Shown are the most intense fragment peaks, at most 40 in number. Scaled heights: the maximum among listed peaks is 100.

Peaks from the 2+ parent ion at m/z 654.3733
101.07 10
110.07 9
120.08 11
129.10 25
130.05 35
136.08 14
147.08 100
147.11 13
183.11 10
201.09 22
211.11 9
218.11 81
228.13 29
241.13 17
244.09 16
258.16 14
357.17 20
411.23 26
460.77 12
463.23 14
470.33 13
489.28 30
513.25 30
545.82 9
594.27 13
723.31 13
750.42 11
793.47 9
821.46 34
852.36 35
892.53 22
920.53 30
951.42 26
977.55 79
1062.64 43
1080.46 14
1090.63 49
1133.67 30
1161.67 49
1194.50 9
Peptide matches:
1. TRPPVAAGAVGLAQ (0.99)
Mods: none
Formula: C57H98N18O17
Calculated mass: 1306.7357 Da
Precursor mass error: -2.8 ppm
Explained intensity: 72%
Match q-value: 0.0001
From protein: Medium-chain specific acyl-CoA dehydrogenase, mitochondrial (LOC116293802, A0A6P8HX40)
Location: 289-302
Precursor neutral mass: 1306.732 Da
Specificity: one end was not made by the enzyme
Order not shown by the fragments: T1-R2, P3-G8
Peak annotations: 101.07 imm Q, 130.05 y1-NH3, 147.08 y1, 201.09 y2-NH3, 218.11 y2, 228.13 GAV internal, 241.13 b2-NH3, 258.16 b2, 411.23 b9^2, 460.77 b10^2, 489.28 b11^2, 545.82 b12^2, 750.42 b8, 793.47 a9, 821.46 b9, 892.53 a10, 920.53 b10, 977.55 b11, 1062.64 a12, 1090.63 b12, 1133.67 a13, 1161.67 b13

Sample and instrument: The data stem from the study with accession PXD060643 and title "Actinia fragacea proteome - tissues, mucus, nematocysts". The analysed material came from Actinia fragacea. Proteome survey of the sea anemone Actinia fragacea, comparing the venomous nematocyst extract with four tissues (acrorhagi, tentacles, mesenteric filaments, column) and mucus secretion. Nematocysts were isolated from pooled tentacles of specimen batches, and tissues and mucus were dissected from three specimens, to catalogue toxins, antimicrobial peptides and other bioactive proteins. Conditions of this sample: extract: SDT buffer protein extract, trypsin digest. Protein cleavage by trypsin. The mass spectrometer used was Q Exactive HF, with HCD as the fragmentation method.